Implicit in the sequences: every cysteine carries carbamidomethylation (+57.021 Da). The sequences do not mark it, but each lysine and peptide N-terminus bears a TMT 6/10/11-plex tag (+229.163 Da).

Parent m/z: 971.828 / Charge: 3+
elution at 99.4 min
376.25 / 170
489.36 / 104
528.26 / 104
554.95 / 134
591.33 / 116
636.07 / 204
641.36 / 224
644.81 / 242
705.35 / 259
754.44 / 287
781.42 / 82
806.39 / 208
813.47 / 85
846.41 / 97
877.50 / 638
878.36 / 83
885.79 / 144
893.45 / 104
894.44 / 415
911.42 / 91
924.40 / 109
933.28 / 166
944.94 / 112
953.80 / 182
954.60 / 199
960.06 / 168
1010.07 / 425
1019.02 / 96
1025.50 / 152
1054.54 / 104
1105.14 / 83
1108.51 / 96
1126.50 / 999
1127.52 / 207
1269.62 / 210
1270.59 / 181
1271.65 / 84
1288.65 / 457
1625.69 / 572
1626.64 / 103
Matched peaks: 376.25 -> y1, 591.33 -> y3, 705.35 -> y4, 806.39 -> y5, 877.50 -> y6, 1288.65 -> y10, 644.81 -> y10^2+, 846.41 -> y14^2+, 894.44 -> y15^2+, 944.94 -> y16^2+, 924.40 -> b6, 1025.50 -> b7, 1126.50 -> b8, 1625.69 -> b13, 813.47 -> b13^2+, 1019.02 -> b17^2+, 1054.54 -> b18^2+, 1105.14 -> b19^2+, 528.26 -> b3-NH3, 1108.51 -> b8-H2O, 1010.07 -> b17-H2O^2+, 878.36 -> y6 isotope, 1127.52 -> b8 isotope, 1626.64 -> b13 isotope
Putative peptide: ESVTDYTTPSSS[+27.9949]LPNTVATNNTK (15%); or ESVTDYTTPS[+27.9949]SSLPNTVATNNTK (15%); or ESVTDYTTPSS[+27.9949]SLPNTVATNNTK (15%)
The doubt is over which residue is modified.

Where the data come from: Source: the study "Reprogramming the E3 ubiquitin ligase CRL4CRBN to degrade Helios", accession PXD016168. The sample was prepared from Homo sapiens. Peptides were generated by digestion with trypsin. Fragmentation: CID; instrument: Orbitrap Fusion Lumos. Fragment masses are of low resolution, good to about 0.5 m/z.